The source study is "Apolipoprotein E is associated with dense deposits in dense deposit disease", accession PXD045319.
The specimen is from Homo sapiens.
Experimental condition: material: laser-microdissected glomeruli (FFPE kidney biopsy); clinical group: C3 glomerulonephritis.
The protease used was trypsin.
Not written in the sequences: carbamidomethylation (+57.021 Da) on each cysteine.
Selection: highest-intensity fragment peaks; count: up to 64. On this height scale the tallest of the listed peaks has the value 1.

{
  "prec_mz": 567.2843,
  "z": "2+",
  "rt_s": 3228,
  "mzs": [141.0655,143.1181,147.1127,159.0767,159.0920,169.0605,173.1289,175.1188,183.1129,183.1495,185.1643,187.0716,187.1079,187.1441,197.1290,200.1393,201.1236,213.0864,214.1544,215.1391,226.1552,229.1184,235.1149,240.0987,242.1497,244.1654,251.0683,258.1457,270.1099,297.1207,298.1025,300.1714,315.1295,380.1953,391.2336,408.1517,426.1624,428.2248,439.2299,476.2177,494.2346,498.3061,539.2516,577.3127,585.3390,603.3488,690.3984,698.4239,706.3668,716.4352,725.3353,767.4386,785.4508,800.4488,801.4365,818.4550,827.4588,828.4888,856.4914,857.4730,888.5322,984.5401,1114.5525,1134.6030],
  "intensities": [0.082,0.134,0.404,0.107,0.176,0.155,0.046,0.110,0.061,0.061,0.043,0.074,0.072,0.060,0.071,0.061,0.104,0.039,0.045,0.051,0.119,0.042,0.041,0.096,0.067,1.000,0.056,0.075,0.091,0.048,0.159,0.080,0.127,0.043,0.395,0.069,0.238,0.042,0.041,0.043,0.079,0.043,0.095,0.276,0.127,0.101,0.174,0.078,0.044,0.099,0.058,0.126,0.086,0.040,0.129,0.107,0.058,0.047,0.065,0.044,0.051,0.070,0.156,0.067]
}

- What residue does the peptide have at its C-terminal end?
  Lysine, K.

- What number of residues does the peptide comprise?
  Length: 9 residues.

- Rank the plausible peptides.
  EGEQIWFPK
How sure: firm

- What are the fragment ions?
  147.11 y1, 244.17 y2, 391.23 y3, 577.31 y4, 690.40 y5, 818.46 y6, 187.07 b2, 226.16 y2-H2O, 801.44 y6-NH3, 169.06 b2-H2O, 298.10 b3-H2O, 426.16 b4-H2O, 159.08 a2, 214.15 int(QI-CO), 242.15 int(QI), 297.12 int(GEQ-H2O), 300.17 int(IW), 315.13 int(GEQ), 159.09 imm W

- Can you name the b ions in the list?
  b2.

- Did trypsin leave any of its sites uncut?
  The peptide contains none.

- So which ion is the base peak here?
  For m/z 244.1654, the assignment is y2: the last 2 residues (PK), charge 1+.

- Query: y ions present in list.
  y1, y2, y3, y4, y5 and y6.